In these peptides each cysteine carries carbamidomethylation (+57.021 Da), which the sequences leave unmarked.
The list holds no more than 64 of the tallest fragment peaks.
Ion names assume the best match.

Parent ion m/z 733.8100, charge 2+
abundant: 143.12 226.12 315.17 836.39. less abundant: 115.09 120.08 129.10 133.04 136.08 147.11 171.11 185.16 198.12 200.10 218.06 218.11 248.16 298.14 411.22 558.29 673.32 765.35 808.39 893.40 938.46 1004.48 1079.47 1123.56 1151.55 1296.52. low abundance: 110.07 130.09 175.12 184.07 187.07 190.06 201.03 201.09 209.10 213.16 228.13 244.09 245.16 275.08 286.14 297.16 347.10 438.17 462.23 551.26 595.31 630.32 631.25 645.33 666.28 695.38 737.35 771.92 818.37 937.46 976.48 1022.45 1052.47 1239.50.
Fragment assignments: 147.11: y1 +K, 248.16: y2 +T, 411.22: y3 +Y, 558.29: y4 +F, 673.32: y5 +D, 836.39: y6 +Y, 893.40: y7 +G, 1022.45: y8 +E, 1079.47: y9 +G, 1239.50: y10 +C, 1296.52: y11 +G, 171.11: b2 +GI, 228.13: b3 +G, 631.25: b7, 129.10: y1-H2O, 130.09: y1-NH3, 818.37: y6-H2O, 143.12: a2, 244.09: internal GEG, 275.08: internal GCG, 347.10: internal CGE, 120.08: imm. F, 133.04: imm. C(cam), 136.08: imm. Y
Plausible peptides:
1. GIGCGEGYDFYTK	0.90
Modified residues: only the fixed ones; Molecular formula: C65H91N15O22S; Theoretical neutral mass: 1465.6184 Da; Neutral mass: 1465.605 Da; Residues whose order the peaks leave open: G1-I2

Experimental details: The material is from Homo sapiens. Sample conditions: material: urine; clinical group: healthy; extract: protein fraction (ultrafiltration retentate, digested); fraction: fraction 3-5; method: LC-MS/MS, Q Exactive. Fragmentation was done with HCD.